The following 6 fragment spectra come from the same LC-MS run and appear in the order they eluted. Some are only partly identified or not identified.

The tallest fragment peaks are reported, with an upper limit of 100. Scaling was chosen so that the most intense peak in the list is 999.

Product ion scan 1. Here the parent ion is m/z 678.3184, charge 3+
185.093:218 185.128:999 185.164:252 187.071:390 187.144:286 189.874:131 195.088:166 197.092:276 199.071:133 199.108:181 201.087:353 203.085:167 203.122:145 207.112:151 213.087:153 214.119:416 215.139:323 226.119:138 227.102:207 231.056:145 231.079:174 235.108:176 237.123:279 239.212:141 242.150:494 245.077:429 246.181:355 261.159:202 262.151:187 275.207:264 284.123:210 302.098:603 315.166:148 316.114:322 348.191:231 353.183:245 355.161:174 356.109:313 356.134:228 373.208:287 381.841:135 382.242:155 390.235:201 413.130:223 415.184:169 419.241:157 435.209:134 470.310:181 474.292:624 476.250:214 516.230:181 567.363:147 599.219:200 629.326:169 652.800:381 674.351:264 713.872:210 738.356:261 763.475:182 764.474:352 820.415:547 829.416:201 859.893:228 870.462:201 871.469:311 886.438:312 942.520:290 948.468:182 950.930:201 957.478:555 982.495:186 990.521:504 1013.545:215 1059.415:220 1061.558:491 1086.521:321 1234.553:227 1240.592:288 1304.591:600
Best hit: no peptide assigned

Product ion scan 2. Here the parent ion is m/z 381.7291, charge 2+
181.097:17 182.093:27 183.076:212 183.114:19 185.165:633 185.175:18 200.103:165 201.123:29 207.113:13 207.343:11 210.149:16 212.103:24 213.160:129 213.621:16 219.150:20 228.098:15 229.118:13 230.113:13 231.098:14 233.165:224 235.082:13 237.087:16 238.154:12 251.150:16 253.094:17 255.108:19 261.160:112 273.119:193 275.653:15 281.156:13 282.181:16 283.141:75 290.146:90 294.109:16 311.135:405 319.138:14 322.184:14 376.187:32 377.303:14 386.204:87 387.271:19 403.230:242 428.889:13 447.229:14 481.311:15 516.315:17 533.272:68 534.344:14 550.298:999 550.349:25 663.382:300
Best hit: not identified

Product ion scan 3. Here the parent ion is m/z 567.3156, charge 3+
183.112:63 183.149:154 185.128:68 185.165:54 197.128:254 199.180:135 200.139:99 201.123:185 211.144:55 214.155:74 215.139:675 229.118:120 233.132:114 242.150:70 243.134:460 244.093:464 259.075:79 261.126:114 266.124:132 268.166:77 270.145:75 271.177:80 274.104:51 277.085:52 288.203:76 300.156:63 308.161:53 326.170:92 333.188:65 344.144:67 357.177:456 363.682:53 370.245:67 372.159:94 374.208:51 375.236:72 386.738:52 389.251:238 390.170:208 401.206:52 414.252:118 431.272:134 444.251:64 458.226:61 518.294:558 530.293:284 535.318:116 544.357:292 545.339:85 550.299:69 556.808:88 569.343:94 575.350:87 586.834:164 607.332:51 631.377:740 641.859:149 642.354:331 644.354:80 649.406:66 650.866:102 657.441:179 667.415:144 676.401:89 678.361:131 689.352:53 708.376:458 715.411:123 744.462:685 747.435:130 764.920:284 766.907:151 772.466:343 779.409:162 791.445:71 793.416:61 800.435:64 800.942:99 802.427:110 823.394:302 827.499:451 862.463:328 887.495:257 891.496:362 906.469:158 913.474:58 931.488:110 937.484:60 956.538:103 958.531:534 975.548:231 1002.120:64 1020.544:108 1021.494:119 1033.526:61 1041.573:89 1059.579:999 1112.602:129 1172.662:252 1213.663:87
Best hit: not identified
Seems to contain ions of: LEM(ox)LLETLR (2+, m/z 567.32): b2+ 243.13, y2+ 288.20, y3+ 389.25, b3+ 390.17, y4+ 518.29, y5+ 631.38, y6+ 744.46, y7+ 891.50, y8+ 1020.54

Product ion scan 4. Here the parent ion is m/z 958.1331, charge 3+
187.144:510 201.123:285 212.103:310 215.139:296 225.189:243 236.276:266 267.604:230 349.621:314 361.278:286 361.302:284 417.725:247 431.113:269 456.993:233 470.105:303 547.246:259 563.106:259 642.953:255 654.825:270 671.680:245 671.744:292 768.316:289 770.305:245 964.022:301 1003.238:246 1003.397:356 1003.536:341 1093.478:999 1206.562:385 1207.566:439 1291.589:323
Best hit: none found

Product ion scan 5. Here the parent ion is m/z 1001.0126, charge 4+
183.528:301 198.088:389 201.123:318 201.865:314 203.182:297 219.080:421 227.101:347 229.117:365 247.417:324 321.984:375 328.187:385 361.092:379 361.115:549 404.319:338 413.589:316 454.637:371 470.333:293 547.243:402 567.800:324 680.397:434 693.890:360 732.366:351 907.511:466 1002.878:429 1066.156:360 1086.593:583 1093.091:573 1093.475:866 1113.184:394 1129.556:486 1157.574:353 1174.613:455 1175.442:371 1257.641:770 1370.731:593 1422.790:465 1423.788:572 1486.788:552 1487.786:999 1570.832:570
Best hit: not identified

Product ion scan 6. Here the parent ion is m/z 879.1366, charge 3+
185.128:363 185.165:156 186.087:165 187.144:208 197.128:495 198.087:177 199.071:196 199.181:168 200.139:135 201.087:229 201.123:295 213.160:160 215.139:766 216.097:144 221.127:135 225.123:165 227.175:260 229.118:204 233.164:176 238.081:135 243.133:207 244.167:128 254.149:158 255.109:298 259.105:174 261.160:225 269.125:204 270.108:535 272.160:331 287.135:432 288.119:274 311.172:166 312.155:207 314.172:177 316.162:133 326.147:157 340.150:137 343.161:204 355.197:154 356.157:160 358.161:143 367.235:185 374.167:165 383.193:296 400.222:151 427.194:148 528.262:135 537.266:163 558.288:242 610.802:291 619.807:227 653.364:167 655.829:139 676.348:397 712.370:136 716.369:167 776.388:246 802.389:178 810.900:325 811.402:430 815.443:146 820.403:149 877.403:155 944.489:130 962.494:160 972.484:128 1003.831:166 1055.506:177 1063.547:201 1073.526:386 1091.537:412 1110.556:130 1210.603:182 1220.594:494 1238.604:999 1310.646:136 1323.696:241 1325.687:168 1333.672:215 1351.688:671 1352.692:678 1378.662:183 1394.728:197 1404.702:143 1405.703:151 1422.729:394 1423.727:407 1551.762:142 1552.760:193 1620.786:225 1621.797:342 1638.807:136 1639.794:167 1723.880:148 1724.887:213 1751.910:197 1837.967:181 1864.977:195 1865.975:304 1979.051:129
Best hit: unassigned

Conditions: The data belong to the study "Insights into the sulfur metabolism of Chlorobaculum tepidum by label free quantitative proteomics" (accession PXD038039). Species sampled: Chlorobaculum tepidum TLS. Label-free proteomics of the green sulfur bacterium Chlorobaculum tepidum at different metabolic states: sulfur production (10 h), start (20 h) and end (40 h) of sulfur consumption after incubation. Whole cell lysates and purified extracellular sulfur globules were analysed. Experimental condition: material: whole cell lysate; time: 40 hours post incubation. Peptides were generated by digestion with trypsin. For these spectra the fragmentation method was HCD.